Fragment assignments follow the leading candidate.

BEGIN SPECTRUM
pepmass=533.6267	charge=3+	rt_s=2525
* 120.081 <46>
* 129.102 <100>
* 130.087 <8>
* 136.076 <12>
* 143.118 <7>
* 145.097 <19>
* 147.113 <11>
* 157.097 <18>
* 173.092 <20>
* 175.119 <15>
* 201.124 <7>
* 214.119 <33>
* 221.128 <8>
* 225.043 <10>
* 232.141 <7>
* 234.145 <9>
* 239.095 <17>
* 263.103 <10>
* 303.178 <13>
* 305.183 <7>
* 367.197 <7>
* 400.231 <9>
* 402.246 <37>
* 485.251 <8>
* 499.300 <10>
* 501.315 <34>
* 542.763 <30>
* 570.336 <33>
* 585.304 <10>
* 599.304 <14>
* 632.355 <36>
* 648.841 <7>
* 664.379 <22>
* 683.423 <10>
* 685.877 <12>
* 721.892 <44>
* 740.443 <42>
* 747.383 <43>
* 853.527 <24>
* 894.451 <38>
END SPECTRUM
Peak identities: 120.081: Imm-F, 129.102: a2, 130.087: y1-NH3, 147.113: y1, 157.097: b2, 664.379: y12(2+), 721.892: y13(2+)
Putative peptide: GVDGFRIDVSHGLVK - weak
Measured neutral mass: 1597.858 Da

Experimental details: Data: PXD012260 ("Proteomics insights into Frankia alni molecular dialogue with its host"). Material from Frankia alni ACN14a was analysed. The sample: strain: ACN14a. Proteins were cut into peptides with trypsin. Data acquired on Q Exactive.